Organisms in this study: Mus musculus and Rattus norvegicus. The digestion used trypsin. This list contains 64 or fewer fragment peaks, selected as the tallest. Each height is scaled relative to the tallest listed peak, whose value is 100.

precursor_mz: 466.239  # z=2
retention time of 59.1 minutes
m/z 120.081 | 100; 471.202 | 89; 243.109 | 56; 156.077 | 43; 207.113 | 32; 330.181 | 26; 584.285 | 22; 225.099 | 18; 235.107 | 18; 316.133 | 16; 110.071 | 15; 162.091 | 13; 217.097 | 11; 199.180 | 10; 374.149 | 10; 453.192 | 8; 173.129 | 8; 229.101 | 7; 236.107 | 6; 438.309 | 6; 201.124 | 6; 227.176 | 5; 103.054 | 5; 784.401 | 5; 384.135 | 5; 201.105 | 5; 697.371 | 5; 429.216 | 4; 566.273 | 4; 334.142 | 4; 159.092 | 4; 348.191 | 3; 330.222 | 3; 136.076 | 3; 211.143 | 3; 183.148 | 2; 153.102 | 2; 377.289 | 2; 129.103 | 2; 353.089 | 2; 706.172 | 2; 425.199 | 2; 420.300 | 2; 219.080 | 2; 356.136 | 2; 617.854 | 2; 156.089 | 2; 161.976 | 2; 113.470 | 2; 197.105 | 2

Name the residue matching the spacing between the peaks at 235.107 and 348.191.
Difference 113.084, in line with leucine or isoleucine (L/I) (residue mass 113.084).

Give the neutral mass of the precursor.
930.463 Da, the result of (m/z minus 1.00728) times 2.

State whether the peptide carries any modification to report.
Negative.

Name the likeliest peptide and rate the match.
FSILPMSH - 0.99

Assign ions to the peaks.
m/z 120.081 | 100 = imm. F; 471.202 | 89 = y4; 243.109 | 56 = y2; 156.077 | 43 = y1; 207.113 | 32 = a2; 330.181 | 26 = b3-H2O; 584.285 | 22 = y5; 225.099 | 18 = y2-H2O; 235.107 | 18 = b2; 316.133 | 16 = internal PMS; 110.071 | 15 = imm. H; 162.091 | 13 = none; 217.097 | 11 = b2-H2O; 199.180 | 10 = internal IL-CO; 374.149 | 10 = y3; 453.192 | 8 = y4-H2O; 173.129 | 8 = internal SI-CO; 229.101 | 7 = internal PM; 236.107 | 6 = y4(2+); 438.309 | 6 = none; 201.124 | 6 = internal SI; 227.176 | 5 = internal IL; 103.054 | 5 = none; 784.401 | 5 = y7; 384.135 | 5 = none; 201.105 | 5 = internal PM-CO; 697.371 | 5 = y6; 429.216 | 4 = internal LPMS; 566.273 | 4 = y5-H2O; 334.142 | 4 = none; 159.092 | 4 = none; 348.191 | 3 = b3; 330.222 | 3 = none; 136.076 | 3 = none; 211.143 | 3 = internal LP; 183.148 | 2 = internal LP-CO; 153.102 | 2 = none; 377.289 | 2 = none; 129.103 | 2 = none; 353.089 | 2 = none; 706.172 | 2 = none; 425.199 | 2 = none; 420.300 | 2 = none; 219.080 | 2 = internal MS; 356.136 | 2 = y3-H2O; 617.854 | 2 = none; 156.089 | 2 = none; 161.976 | 2 = none; 113.470 | 2 = none; 197.105 | 2 = none

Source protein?
Receptor-type tyrosine-protein phosphatase S (Ptprs, B0V2N1, Mus musculus), residues 234 to 241; number of other genes with the same peptide: 4.